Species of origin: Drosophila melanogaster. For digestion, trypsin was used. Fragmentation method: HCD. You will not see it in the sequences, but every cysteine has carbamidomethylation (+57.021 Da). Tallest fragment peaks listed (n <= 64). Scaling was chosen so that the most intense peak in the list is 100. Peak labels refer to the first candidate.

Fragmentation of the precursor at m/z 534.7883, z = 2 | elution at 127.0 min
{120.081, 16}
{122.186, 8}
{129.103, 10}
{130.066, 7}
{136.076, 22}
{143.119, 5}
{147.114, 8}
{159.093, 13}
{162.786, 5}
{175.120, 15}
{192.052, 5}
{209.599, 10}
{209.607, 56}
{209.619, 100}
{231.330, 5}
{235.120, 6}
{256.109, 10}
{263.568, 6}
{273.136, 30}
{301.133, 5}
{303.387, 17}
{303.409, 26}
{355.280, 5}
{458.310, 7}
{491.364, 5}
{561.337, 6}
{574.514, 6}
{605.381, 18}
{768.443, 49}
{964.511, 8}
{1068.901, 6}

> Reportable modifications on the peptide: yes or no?
No, there is none to report.

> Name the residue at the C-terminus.
Arginine, symbol R.

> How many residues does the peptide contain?
Number of residues: 8.

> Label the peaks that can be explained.
120.081 is F immonium | 136.076 is Y immonium | 159.093 is W immonium | 175.120 is y1+ | 273.136 is a2+ | 301.133 is b2+ | 458.310 is y4+ | 605.381 is y5+ | 768.443 is y6+

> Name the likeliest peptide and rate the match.
NWYFVLAR - 98%